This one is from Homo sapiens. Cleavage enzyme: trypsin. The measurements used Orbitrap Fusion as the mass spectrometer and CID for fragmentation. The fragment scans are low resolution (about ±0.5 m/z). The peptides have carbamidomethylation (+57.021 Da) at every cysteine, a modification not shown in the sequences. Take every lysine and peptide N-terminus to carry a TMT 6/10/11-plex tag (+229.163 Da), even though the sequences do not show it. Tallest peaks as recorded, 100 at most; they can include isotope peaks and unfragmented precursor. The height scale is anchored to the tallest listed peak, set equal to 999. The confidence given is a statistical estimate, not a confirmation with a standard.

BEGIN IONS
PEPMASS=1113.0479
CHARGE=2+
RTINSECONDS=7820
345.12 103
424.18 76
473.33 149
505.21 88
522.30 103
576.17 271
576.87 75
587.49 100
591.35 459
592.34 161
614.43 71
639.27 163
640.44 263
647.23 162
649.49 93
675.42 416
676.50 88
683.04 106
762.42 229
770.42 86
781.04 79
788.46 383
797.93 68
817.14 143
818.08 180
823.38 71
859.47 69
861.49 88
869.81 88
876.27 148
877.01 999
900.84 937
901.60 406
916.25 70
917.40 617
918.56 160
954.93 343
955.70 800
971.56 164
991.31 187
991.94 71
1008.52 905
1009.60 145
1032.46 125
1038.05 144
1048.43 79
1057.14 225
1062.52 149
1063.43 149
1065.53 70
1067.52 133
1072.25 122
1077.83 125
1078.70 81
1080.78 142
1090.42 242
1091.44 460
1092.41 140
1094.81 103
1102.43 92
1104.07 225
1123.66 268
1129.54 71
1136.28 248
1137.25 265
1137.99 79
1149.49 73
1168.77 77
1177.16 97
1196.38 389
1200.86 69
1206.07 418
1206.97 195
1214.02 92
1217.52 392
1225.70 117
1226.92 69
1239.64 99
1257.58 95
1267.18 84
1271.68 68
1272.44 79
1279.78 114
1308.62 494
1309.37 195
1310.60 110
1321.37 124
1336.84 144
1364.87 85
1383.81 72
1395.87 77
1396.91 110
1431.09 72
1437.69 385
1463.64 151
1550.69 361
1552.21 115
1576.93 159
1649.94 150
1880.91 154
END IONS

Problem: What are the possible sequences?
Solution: DCAVIEGQDFVLQCSVR (prob. 0.99)

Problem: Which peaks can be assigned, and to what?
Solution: [(345.12, "b1"), (505.21, "b2"), (576.17, "b3"), (675.42, "b4"), (676.50, "b4 isotope"), (762.42, "y6"), (770.42, "b5-H2O"), (788.46, "b5"), (861.49, "y7"), (917.40, "b6"), (918.56, "b6 isotope"), (1008.52, "y8"), (1009.60, "y8 isotope"), (1102.43, "b8"), (1104.07, "prec-H2O^2"), (1123.66, "y9"), (1217.52, "b9"), (1308.62, "y11"), (1437.69, "y12"), (1463.64, "b11"), (1550.69, "y13"), (1576.93, "b12"), (1649.94, "y14"), (1880.91, "y16")]

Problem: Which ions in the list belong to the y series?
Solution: y6, y7, y8, y9, y11, y12, y13, y14 and y16.

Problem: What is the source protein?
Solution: Myosin light chain kinase, smooth muscle (MYLK, Q15746), residues 522 to 538.

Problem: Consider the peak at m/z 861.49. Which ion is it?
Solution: The signal at m/z 861.49 corresponds to y7, namely the last 7 residues (VLQCSVR), charge 1+.

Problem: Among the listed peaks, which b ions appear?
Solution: b1, b2, b3, b4, b5, b6, b8, b9, b11 and b12.